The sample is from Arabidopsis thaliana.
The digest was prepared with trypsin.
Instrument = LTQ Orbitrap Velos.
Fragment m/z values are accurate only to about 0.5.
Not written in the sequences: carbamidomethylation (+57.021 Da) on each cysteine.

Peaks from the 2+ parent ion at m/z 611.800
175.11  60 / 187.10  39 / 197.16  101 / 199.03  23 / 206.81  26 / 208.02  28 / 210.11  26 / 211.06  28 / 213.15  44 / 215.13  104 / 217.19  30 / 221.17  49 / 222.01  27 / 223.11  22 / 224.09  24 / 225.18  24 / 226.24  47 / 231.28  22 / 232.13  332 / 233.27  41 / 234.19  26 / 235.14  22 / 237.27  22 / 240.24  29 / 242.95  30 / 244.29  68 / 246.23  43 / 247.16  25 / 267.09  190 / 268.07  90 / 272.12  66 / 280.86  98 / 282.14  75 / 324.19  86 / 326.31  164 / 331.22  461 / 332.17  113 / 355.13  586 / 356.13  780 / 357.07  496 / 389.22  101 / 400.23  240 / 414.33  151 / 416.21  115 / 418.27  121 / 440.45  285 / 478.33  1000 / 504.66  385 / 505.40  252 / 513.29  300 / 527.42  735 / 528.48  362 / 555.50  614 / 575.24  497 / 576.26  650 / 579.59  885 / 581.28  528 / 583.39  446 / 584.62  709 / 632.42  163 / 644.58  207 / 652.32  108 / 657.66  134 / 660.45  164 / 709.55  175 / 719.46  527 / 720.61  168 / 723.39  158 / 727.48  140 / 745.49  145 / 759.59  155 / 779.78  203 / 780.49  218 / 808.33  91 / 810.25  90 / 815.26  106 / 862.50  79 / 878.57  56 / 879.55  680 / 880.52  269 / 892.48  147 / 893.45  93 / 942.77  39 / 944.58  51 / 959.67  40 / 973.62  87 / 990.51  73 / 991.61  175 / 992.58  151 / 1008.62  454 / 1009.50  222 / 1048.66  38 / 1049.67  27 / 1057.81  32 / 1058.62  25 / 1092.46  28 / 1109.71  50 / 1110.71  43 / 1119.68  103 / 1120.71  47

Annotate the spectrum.
478.33  y4
879.55  y7
555.50  y9++
719.46  y6
331.22  y3
1008.62  y8
232.13  y2
440.45  y7++
880.52  y7 isotope
1009.50  y8 isotope
991.61  b8
720.61  y6 isotope
326.31  b3-H2O
632.42  b5
892.48  b7
745.49  b6
727.48  b6-H2O
215.13  b2
197.16  b2-H2O
893.45  b7 isotope
973.62  b8-H2O
862.50  y7-NH3
990.51  y8-H2O
175.11  y1
1109.71  y9
1110.71  y9 isotope
187.10  a2
1048.66  b9
1092.46  y9-NH3
1049.67  b9 isotope

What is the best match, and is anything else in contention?
ITECQIM[Oxidation]VGR [confident]